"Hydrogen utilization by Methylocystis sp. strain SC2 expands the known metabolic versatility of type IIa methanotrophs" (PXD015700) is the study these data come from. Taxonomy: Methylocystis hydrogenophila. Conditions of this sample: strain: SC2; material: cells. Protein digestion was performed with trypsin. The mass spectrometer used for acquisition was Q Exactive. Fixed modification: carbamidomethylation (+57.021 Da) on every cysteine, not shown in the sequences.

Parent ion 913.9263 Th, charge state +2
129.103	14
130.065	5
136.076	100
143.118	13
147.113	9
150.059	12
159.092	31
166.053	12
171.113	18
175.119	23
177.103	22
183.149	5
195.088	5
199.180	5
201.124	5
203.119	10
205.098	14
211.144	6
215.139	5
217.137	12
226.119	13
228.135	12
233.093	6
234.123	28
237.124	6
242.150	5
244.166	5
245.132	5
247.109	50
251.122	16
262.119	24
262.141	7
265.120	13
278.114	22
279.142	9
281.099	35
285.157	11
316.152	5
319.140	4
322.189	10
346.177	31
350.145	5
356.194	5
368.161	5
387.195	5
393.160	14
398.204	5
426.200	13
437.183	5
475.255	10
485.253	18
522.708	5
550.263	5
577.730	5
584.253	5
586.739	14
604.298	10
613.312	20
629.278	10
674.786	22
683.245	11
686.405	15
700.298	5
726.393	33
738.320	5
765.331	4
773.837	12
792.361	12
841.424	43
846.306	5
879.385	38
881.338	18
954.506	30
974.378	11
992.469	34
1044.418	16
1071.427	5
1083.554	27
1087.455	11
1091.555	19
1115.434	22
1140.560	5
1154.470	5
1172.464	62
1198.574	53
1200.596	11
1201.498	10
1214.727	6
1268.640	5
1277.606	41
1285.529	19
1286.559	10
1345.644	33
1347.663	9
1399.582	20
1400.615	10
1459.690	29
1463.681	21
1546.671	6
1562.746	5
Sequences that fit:
1. GFYNFDEIDIQYFR (99%)
PTMs: none
Theoretical neutral mass: 1825.8312 Da
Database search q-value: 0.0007
Observed mass: 1825.838 Da
Marked peaks: 136.076 immonium Y | 175.119 y1 | 177.103 a2 | 205.098 b2 | 322.189 y2 | 368.161 b3 | 485.253 y3 | 613.312 y4 | 629.278 b5 | 726.393 y5 | 841.424 y6 | 954.506 y7 | 1083.554 y8 | 1198.574 y9 | 1345.644 y10 | 1459.690 y11
Apparently also in the isolation window: YTVWGEVISGMENVDK/2 at m/z 913.93, with 147.113 y1 | 262.141 y2 | 265.120 b2 | 475.255 y4 | 550.263 b4 | 604.298 y5 | 792.361 y7 | 879.385 y8 | 992.469 y9 | 1277.606 y12 | 1463.681 y13 | 1562.746 y14